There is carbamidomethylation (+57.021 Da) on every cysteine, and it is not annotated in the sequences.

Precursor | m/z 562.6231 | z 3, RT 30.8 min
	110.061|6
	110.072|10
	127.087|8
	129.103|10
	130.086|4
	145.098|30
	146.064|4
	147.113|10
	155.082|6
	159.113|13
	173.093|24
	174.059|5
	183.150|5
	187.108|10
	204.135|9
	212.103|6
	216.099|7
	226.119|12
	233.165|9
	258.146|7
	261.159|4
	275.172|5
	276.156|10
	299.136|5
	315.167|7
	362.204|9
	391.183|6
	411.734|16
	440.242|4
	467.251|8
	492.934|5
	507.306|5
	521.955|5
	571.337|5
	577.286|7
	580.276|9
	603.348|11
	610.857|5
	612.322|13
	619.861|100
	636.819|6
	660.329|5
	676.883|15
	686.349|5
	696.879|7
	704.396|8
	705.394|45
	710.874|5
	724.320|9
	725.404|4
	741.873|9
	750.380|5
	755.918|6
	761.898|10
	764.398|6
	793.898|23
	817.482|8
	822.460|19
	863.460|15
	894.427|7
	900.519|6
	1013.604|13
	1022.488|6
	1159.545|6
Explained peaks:
m/z 793.898: y14^2+
m/z 159.113: a2
m/z 276.156: y2
m/z 187.108: b2
m/z 147.113: y1
m/z 129.103: y1-18
m/z 761.898: y14-64^2+
m/z 110.072: H immonium
m/z 724.320: y6
m/z 741.873: y13-17^2+
m/z 580.276: y10^2+
m/z 258.146: y2-18
m/z 315.167: b3
m/z 577.286: y5
m/z 894.427: y8
m/z 391.183: y3
m/z 1022.488: y9
m/z 1159.545: y10
m/z 636.819: y11^2+
m/z 686.349: y12^2+
m/z 750.380: y13^2+
m/z 130.086: y1-17
Peptide matches:
1. VSQVLHQAVM[+15.9949]SVDEK [99%]
Mods: oxidation on M10 | Molecular formula: C71H120N20O25S | Calculated mass: 1684.8454 Da | Backbone bonds with an ion: 12 of 14 | Source protein: Alpha-1-antitrypsin precursor (serpina1, Q5SPJ4)

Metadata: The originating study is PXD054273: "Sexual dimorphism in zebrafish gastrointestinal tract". Species sampled: Danio rerio. The sample: material: gastrointestinal tract. The digesting enzyme was trypsin. The instrument was Q Exactive HF, and the fragmentation method was HCD.